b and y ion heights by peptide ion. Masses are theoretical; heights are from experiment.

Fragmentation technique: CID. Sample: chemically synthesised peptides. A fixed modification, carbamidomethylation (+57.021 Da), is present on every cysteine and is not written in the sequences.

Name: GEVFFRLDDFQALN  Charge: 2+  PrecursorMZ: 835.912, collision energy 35
(317.182,3%) <y3>
(433.208,2%) <b4>
(445.241,3%) <y4>
(540.261,1%) <b9^2+>
(580.277,1%) <b5>
(592.309,2%) <y5>
(613.796,2%) <b10^2+>
(619.812,2%) <y10^2+>
(677.825,11%) <b11^2+>
(693.346,2%) <y11^2+>
(707.336,2%) <y6>
(713.344,35%) <b12^2+>
(736.378,8%) <b6>
(742.880,5%) <y12^2+>
(769.886,100%) <b13^2+>
(807.402,5%) <y13^2+>
(849.462,5%) <b7>
(935.447,2%) <y8>
(964.489,12%) <b8>
(1079.516,10%) <b9>
(1091.548,2%) <y9>
(1226.584,16%) <b10>
(1238.616,3%) <y10>
(1354.643,14%) <b11>
(1385.685,1%) <y11>
(1425.680,6%) <b12>

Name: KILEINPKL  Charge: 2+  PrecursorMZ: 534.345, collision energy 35
(242.186,11%) <b2>
(242.660,3%) <b4^2+>
(260.197,7%) <y2>
(355.270,11%) <b3>
(356.224,7%) <b6^2+>
(357.250,33%) <y3>
(404.750,1%) <b7^2+>
(468.797,9%) <b8^2+>
(470.297,5%) <y8^2+>
(471.293,23%) <y4>
(484.313,13%) <b4>
(584.377,23%) <y5>
(597.397,45%) <b5>
(711.440,56%) <b6>
(713.419,26%) <y6>
(808.493,14%) <b7>
(826.503,100%) <y7>
(936.588,9%) <b8>
(939.587,63%) <y8>

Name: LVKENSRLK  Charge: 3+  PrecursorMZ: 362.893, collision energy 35
(130.602,1%) <y2^2+>
(147.113,1%) <y1>
(213.160,6%) <b2>
(252.169,3%) <y4^2+>
(309.190,4%) <y5^2+>
(336.190,1%) <b6^2+>
(373.711,7%) <y6^2+>
(414.240,4%) <b7^2+>
(437.759,100%) <y7^2+>
(470.297,3%) <b4>
(487.293,34%) <y8^2+>
(617.373,2%) <y5>
(746.416,5%) <y6>

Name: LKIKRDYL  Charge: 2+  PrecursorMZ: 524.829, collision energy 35
(242.186,21%) <b2>
(295.165,10%) <y2>
(355.270,12%) <b3>
(377.750,7%) <b6^2+>
(404.240,7%) <y6^2+>
(410.192,1%) <y3>
(459.282,59%) <b7^2+>
(468.287,98%) <y7^2+>
(483.365,3%) <b4>
(566.293,14%) <y4>
(639.466,3%) <b5>
(694.388,39%) <y5>
(754.493,19%) <b6>
(807.472,100%) <y6>
(917.557,2%) <b7>
(935.567,3%) <y7>

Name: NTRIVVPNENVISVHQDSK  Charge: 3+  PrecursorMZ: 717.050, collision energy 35
(234.145,10%) <y2>
(342.214,6%) <b6^2+>
(349.172,4%) <y3>
(357.182,2%) <y6^2+>
(372.199,2%) <b3>
(390.740,2%) <b7^2+>
(400.698,2%) <y7^2+>
(447.761,3%) <b8^2+>
(457.241,8%) <y8^2+>
(477.230,7%) <y4>
(485.283,5%) <b4>
(506.775,2%) <y9^2+>
(512.283,8%) <b9^2+>
(563.796,9%) <y10^2+>
(569.304,21%) <b10^2+>
(584.352,21%) <b5>
(614.289,32%) <y5>
(618.838,54%) <b11^2+>
(628.318,5%) <y11^2+>
(675.380,7%) <b12^2+>
(683.420,100%) <b6>
(685.339,8%) <y12^2+>
(733.865,16%) <y13^2+>
(768.431,2%) <b14^2+>
(780.473,2%) <b7>
(783.400,7%) <y14^2+>
(800.390,53%) <y7>
(832.934,2%) <y15^2+>
(836.960,10%) <b15^2+>
(889.476,4%) <y16^2+>
(894.516,7%) <b8>
(900.989,8%) <b16^2+>
(913.474,69%) <y8>
(958.503,88%) <b17^2+>
(1012.542,9%) <y9>
(1023.558,11%) <b9>
(1126.585,6%) <y10>
(1137.601,8%) <b10>
(1236.670,9%) <b11>
(1349.754,3%) <b12>
(1535.854,3%) <b14>

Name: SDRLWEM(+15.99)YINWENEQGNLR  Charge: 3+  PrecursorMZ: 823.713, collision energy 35
(288.203,26%) <y2>
(329.669,3%) <b5^2+>
(358.688,3%) <y6^2+>
(359.167,9%) <b3>
(394.190,20%) <b6^2+>
(402.246,18%) <y3>
(415.709,8%) <y7^2+>
(459.267,100%) <y4>
(467.708,7%) <b7^2+>
(472.251,32%) <b4>
(480.231,9%) <y8^2+>
(549.240,31%) <b8^2+>
(573.270,39%) <y9^2+>
(587.326,72%) <y5>
(605.782,64%) <b9^2+>
(630.292,43%) <y10^2+>
(658.331,27%) <b5>
(662.803,38%) <b10^2+>
(686.834,27%) <y11^2+>
(716.369,39%) <y6>
(755.843,65%) <b11^2+>
(768.365,24%) <y12^2+>
(787.373,28%) <b6>
(830.411,73%) <y7>
(841.883,4%) <y13^2+>
(877.386,19%) <b13^2+>
(906.404,20%) <y14^2+>
(934.409,38%) <b7>
(941.907,89%) <b14^2+>
(959.454,89%) <y8>
(999.444,9%) <y15^2+>
(1005.936,57%) <b15^2+>
(1055.986,14%) <y16^2+>
(1091.468,54%) <b17^2+>
(1097.472,23%) <b8>
(1134.037,8%) <y17^2+>
(1145.533,41%) <y9>
(1148.010,41%) <b18^2+>
(1191.550,3%) <y18^2+>
(1210.556,50%) <b9>
(1259.576,69%) <y10>
(1324.599,28%) <b10>
(1372.660,5%) <y11>
(1510.678,8%) <b11>
(1639.721,3%) <b12>

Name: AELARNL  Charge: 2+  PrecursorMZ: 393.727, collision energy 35
(132.102,1%) <y1>
(201.087,50%) <b2>
(246.145,2%) <y2>
(293.687,12%) <y5^2+>
(314.171,16%) <b3>
(328.180,4%) <b6^2+>
(358.208,3%) <y6^2+>
(385.208,19%) <b4>
(402.246,8%) <y3>
(473.283,37%) <y4>
(541.309,3%) <b5>
(586.367,100%) <y5>
(655.352,4%) <b6>

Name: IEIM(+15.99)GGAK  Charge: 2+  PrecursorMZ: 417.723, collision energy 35
(243.134,44%) <b2>
(296.660,3%) <y6^2+>
(332.193,5%) <y4>
(356.218,3%) <b3>
(479.228,12%) <y5>
(503.253,2%) <b4>
(592.312,100%) <y6>
(688.333,1%) <b7>
(721.355,17%) <y7>